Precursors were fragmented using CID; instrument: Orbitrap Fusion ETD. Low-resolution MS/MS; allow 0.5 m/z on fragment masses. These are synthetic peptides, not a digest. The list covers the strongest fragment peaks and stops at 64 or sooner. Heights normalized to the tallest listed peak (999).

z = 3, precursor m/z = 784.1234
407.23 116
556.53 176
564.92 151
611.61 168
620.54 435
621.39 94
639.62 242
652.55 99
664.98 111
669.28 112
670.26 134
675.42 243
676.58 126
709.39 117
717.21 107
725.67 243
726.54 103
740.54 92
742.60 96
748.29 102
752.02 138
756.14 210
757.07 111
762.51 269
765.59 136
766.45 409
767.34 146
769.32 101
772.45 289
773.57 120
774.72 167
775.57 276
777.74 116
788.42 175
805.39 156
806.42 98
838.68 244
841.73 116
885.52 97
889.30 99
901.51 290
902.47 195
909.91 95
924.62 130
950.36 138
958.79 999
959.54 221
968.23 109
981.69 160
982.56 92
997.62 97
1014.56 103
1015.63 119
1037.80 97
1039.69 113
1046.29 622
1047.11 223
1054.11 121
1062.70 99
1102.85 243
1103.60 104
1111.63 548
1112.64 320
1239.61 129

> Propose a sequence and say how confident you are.
[Gln->pyro-Glu]-QPLLPHKKGEQPLLLTNAELK
Posterior probability: 99%

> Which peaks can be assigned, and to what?
a4: 407.23
y10++ or b10++: 556.53
y11++ or b11++: 620.54
b6 or b12++: 669.28
y6: 675.42
y6 iso1: 676.58
b13++: 725.67
y7: 788.42
b15++: 838.68
y15++: 841.73
b16++: 889.30
y8: 901.51
y8 iso1: 902.47
y16++: 909.91
y17++: 958.79
b18++: 981.69
y9-NH3: 997.62
y9: 1014.56
b19++: 1046.29
b20++: 1102.85
y10 or b10: 1111.63
b11 or y11: 1239.61

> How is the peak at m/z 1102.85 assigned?
m/z 1102.85, ion b20++, the first 20 residues (QPLLPHKKGEQPLLLTNAEL), charge 2+.

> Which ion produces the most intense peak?
The annotation at m/z 958.79 is y17++, which stands for the last 17 residues (PHKKGEQPLLLTNAELK), charge 2+.

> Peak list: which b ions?
b13, b15, b16, b18, b19 and b20.

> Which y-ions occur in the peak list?
y6, y7, y8, y9, y15, y16 and y17.